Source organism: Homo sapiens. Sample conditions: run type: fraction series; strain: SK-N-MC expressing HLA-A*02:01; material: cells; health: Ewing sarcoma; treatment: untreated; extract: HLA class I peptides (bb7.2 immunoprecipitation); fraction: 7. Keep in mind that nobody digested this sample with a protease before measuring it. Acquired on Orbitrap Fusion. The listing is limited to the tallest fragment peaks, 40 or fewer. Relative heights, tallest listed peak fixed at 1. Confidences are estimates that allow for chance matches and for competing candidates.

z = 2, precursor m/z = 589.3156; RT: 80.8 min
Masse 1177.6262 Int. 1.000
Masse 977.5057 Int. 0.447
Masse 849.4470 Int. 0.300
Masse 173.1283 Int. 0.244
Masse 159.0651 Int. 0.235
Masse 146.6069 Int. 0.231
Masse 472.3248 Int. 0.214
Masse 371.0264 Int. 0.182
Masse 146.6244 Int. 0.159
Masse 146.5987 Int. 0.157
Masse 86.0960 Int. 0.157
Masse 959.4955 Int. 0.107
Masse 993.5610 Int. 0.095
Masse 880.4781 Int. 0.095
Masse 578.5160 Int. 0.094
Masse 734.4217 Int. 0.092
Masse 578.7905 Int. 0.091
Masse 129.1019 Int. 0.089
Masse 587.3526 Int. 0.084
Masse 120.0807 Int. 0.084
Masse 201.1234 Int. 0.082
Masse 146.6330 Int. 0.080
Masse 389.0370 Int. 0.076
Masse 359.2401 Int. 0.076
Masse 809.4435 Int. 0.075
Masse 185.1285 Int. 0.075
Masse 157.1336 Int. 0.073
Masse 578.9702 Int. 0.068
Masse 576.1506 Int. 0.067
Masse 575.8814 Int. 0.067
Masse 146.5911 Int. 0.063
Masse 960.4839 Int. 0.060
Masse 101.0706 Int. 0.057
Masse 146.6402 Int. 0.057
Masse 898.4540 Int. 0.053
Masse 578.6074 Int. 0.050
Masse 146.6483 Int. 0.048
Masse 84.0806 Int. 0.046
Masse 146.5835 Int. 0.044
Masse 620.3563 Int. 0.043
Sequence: SLQDFDIRAI
Probability correct: 0.99
Other contenders: none close
Modifications: none
Molecular formula: C52H84N14O17
From protein: DNA polymerase epsilon catalytic subunit A (POLE, Q07864)
Protein positions: 1118-1127
Taxon: Homo sapiens
Peak labels: 86.0960 = imm. L/I, 101.0706 = imm. Q, 120.0807 = imm. F, 173.1283 = a(2), 185.1285 = y(2)-H2O, 201.1234 = b(2), 359.2401 = y(3), 472.3248 = y(4), 587.3526 = y(5), 734.4217 = y(6), 849.4470 = y(7), 959.4955 = y(8)-H2O, 960.4839 = y(8)-NH3, 977.5057 = y(8), 1177.6262 = precursor